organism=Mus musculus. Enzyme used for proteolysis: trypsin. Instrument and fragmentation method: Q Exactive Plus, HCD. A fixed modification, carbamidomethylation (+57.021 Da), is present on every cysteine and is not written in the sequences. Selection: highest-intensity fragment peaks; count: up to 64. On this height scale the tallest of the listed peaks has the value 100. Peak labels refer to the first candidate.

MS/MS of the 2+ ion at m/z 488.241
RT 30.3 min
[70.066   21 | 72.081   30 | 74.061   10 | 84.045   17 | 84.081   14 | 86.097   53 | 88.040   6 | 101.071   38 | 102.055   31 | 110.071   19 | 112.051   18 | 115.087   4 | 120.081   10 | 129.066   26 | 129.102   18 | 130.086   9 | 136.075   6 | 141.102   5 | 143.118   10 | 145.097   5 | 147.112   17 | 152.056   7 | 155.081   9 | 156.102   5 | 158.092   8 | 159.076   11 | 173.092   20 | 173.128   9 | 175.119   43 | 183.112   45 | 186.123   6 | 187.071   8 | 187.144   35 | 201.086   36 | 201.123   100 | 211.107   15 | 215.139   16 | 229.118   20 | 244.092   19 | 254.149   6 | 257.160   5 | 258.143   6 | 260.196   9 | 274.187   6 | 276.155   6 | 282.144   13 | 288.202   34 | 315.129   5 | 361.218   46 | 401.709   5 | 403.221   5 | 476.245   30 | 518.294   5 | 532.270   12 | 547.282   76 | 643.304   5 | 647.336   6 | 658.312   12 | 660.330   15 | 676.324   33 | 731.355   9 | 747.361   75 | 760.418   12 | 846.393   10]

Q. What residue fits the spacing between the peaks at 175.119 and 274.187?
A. The spacing comes out at 99.068. That corresponds to valine (V), residue mass 99.068.

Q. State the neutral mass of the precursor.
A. Multiplying (m/z − 1.00728) by 2 gives a neutral mass of 974.467 Da.

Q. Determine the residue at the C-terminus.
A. R (arginine).

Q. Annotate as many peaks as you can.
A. y1 (175.119), y2 (274.187), y3 (361.218), y4 (476.245), y5 (547.282), y6 (676.324), y7 (747.361), b2 (229.118), y1-NH3 (158.092), y2-NH3 (257.160), y6-H2O (658.312), b2-H2O (211.107), b3-H2O (282.144), a1 (102.055), a2 (201.123), int. AD-CO (159.076), int. AE-CO (173.092), int. AD (187.071), int. AE (201.086), imm. V (72.081), imm. E-H2O (84.045), imm. D (88.040)

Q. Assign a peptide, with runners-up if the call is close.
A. EVAEADSVR, 0.99
Probable co-eluting peptide: GADAQEDLR, 2+, precursor 487.73. Ions: b2 (129.066), b3 (244.092), y2 (288.202), b4 (315.129), y4 (532.270), y5 (660.330), y7 (846.393)